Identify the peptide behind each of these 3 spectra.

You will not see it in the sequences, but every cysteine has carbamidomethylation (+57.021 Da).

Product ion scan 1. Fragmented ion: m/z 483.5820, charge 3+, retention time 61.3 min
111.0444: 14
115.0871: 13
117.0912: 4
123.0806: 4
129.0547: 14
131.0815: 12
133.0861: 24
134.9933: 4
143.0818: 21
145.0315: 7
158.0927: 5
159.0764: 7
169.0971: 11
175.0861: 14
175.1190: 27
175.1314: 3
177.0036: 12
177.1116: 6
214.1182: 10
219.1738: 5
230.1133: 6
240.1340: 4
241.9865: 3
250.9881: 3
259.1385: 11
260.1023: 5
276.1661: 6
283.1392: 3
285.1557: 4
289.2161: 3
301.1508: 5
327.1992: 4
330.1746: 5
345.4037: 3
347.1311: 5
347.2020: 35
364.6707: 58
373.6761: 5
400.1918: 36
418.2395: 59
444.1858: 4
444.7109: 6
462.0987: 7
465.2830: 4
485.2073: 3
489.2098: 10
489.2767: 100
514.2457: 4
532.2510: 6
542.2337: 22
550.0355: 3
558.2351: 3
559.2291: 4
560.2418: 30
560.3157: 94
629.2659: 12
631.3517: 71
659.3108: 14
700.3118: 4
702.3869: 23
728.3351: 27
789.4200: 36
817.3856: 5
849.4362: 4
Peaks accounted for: {"y1": 175.12, "y2": 276.17, "y3": 347.20, "y4": 418.24, "y5": 489.28, "y6": 560.32, "y7": 631.35, "y8": 702.39, "y9": 789.42, "y1-NH3": 158.09, "y2-NH3": 259.14, "y3-NH3": 330.17, "int. AA-CO": 115.09, "int. SA-CO": 131.08, "int. AA": 143.08, "int. SA": 159.08, "int. AAA": 214.12, "int. SAA": 230.11, "int. AAAA": 285.16, "int. SAAA": 301.15}
Match: SSSIQR[Deamidated]SAAAAAATR (0.85); alternatively something unlisted (0.15)
PTMs: citrullination on R6 | Elemental formula: C57H101N21O23 | Monoisotopic mass: 1447.7379 Da | Precursor error: -9.5 ppm | Protein: Heterogeneous nuclear ribonucleoprotein D-like (HNRNPDL, O14979) | Protein positions: 92-106 | Measured neutral mass: 1447.724 Da | Order not fixed by the main ion series: S1-R6

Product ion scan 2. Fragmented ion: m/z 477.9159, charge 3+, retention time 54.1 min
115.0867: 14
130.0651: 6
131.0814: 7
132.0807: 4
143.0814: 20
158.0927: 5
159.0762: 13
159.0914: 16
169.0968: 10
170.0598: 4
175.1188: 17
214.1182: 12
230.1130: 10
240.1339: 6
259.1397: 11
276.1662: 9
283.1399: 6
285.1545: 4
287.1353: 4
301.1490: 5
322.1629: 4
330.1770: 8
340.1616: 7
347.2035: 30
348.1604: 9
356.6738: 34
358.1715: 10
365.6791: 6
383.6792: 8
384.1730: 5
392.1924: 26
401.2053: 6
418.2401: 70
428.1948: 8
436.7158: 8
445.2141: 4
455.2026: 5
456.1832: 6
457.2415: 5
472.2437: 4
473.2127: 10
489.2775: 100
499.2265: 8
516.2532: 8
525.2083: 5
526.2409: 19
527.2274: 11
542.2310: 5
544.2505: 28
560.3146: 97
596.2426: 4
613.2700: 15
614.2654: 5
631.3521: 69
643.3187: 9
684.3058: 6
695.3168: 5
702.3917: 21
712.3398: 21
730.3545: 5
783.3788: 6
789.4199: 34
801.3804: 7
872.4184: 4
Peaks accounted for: {"y1": 175.12, "y2": 276.17, "y3": 347.20, "y4": 418.24, "y5": 489.28, "y6": 560.31, "y7": 631.35, "y8": 702.39, "y9": 789.42, "b5": 473.21, "b6": 544.25, "b7": 643.32, "b8": 730.35, "b9": 801.38, "b10": 872.42, "y1-NH3": 158.09, "y2-NH3": 259.14, "y3-NH3": 330.18, "b5-H2O": 455.20, "b6-H2O": 526.24, "b8-H2O": 712.34, "b9-H2O": 783.38, "a6": 516.25, "precursor-NH3 3+": 472.24, "int. AA-CO": 115.09, "int. SA-CO": 131.08, "int. AA": 143.08, "int. SA": 159.08, "int. AAA": 214.12, "int. SAA": 230.11, "int. AAAA": 285.15, "int. GSAA": 287.14, "int. SAAA": 301.15, "Imm-W": 159.09}
Match: WGSAAAVSAAAAAATR (0.99)
PTMs: none | Elemental formula: C61H98N20O20 | Monoisotopic mass: 1430.7266 Da | Precursor error: -0.5 ppm | Protein: Carnosine N-methyltransferase (CARNMT1, Q8N4J0) | Protein positions: 37-52 | Measured neutral mass: 1430.726 Da | Order not fixed by the main ion series: W1-A5

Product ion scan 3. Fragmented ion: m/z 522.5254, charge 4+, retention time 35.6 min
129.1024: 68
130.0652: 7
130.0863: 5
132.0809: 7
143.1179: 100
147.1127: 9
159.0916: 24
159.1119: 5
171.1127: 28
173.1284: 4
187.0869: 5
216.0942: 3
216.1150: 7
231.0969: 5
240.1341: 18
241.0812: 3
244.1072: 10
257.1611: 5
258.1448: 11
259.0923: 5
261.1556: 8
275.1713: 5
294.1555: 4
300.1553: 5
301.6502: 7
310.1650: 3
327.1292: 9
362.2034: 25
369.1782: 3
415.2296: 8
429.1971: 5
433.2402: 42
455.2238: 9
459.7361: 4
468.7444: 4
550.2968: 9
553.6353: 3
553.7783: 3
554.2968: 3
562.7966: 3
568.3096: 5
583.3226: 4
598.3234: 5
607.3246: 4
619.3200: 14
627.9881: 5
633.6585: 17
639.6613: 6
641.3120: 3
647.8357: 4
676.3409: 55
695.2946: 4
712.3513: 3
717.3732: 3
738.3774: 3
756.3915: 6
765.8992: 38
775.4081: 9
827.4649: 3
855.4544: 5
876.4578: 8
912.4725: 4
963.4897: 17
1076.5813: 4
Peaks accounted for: {"y1": 147.11, "y2": 275.17, "y3": 362.20, "y4": 433.24, "y5": 619.32, "y5 2+": 310.17, "y6": 676.34, "y7": 775.41, "y8": 876.46, "y9": 963.49, "y10": 1076.58, "y14 2+": 717.37, "y15 2+": 765.90, "y16 3+": 553.64, "y18 3+": 639.66, "b2": 171.11, "b3": 300.16, "b4": 429.20, "b11 2+": 562.80, "y1-H2O": 129.10, "y1-NH3": 130.09, "y2-H2O": 257.16, "y2-NH3": 258.14, "y4-H2O": 415.23, "y5-NH3 2+": 301.65, "b13-H2O 2+": 647.84, "a2": 143.12, "int. GW-CO": 216.12, "int. EE-CO": 231.10, "int. EE-H2O": 241.08, "int. GW": 244.11, "int. EE": 259.09, "int. PGGD": 327.13, "int. PGGDK": 455.22, "int. PGGDKL": 568.31, "Imm-W": 159.09}
Match: GLEEKPGGDKLSTVGWASQK (0.99)
PTMs: none | Elemental formula: C91H147N25O31 | Monoisotopic mass: 2086.0695 Da | Precursor error: +1.4 ppm | Protein: Denticleless protein homolog (DTL, Q9NZJ0) | Protein positions: 393-412 | Measured neutral mass: 2086.072 Da | Order not fixed by the main ion series: G1-L2, G7-K10

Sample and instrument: The origin of the sample is Homo sapiens. Enzymatic digestion was performed using trypsin. Fragmented using HCD.